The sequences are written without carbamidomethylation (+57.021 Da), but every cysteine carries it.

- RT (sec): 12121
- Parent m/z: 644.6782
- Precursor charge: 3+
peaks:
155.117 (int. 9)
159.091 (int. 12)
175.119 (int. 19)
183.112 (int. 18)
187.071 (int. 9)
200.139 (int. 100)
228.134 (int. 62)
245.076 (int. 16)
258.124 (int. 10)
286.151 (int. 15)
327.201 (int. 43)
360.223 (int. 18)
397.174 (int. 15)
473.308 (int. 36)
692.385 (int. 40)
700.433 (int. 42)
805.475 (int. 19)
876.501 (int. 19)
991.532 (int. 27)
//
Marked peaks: 360.223: y3 +NVK; 473.308: y4 +L; 700.433: y6 +NI; 228.134: b2 +NI; 327.201: b3 +V; 200.139: a2; 245.076: DE internal; 258.124: WA internal; 159.091: imm. W
Potential peptides: {"NIVWAYDELQNILNVK": "good"}
Molecular formula: C89H138N22O26
Precursor mass error: -1.3 ppm
Explained intensity: 64%
Cleavages seen: 5 of 15
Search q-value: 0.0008
Protein's organism: Pseudomonas aeruginosa
Precursor neutral mass: 1931.013 Da

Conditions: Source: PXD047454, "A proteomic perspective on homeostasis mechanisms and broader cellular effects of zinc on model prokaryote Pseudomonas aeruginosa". Sample source (organism): Pseudomonas aeruginosa PAO1. Sample conditions: material: cells; medium: M9 minimal medium; time: 16 h (mid-log phase). Digestion enzyme: trypsin. The instrument used was Q Exactive.